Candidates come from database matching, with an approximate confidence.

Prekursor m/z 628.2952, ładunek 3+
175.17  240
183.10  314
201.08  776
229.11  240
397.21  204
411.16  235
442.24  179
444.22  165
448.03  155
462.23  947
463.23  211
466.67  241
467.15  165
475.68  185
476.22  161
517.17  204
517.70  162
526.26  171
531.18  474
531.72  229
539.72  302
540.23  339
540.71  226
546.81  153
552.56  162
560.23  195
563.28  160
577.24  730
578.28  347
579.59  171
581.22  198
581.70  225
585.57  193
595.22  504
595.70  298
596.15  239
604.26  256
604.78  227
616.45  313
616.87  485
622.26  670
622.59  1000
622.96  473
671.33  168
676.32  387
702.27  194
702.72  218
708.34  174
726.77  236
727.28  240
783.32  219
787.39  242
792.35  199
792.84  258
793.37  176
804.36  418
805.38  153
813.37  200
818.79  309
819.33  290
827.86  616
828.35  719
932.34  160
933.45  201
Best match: EVALEQLEEQVDSLSR + a calcium ion in place of two protons (+37.947 Da) (site open)
Estimated confidence: fairly confident
Protein match: ATP synthase subunit b' (atpF2, Q112Z3)
Location: 133-148
Protein's organism: Trichodesmium erythraeum
Observed mass: 1881.864 Da
Fragment matches: y1+ 175.17, a2+ 201.08, b2+ 229.11, y4-H2O+ 444.22, y4+ 462.23, y4+ M+1 463.23, b8++ 475.68, b9++ 540.23, y5-NH3+ 560.23, y5+ 577.24, y5+ M+1 578.28, b10-H2O++ 595.22, b10++ 604.26, precursor-H2O+++ 622.59, y6+ 676.32, b6+ 708.34, y7-NH3+ 787.39, y13++ 792.35, y7+ 804.36, y7+ M+1 805.38, y14++ 828.35, y8+ 933.45

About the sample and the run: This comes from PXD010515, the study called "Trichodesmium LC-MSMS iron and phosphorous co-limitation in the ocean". Sample: Trichodesmium erythraeum IMS101. Conditions of this sample: strain: IMS101. Proteins were cut into peptides with trypsin. These spectra were measured on Orbitrap Fusion. Fragments were measured at unit resolution, so match them within 0.5 m/z.